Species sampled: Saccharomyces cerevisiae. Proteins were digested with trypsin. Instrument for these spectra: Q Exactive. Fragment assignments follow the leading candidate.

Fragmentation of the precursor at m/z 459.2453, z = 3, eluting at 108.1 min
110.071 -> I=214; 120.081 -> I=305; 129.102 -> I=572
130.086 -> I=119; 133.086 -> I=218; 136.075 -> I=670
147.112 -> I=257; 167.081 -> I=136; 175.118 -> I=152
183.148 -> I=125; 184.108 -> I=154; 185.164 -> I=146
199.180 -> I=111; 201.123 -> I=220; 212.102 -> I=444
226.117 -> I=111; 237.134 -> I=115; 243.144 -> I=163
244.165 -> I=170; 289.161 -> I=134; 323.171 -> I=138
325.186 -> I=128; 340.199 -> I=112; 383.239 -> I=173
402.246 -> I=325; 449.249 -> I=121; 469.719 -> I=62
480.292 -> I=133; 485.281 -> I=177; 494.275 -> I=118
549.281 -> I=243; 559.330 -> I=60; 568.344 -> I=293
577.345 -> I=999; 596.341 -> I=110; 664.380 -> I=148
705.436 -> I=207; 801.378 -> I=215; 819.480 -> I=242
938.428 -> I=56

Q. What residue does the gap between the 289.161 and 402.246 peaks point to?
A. Gap: 113.085 | Match: leucine or isoleucine (L/I) | Residue mass: 113.084

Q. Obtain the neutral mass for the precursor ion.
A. It is 1374.714 Da, since (m/z − 1.00728) × 3 gives that value.

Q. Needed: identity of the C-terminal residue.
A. R = arginine.

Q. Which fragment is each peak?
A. y1 at 175.118, y2 at 289.161, y3 at 402.246, y4 at 549.281, b4 at 494.275, b6 at 664.380, y4-CH4SO at 485.281, F immonium at 120.081, Y immonium at 136.075

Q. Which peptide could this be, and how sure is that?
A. KAFFLGYM[Oxidation]INR
Match confidence: almost certain

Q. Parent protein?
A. DNA-directed RNA polymerase II subunit RPB2 (RPB2, P08518), residues 374 to 384.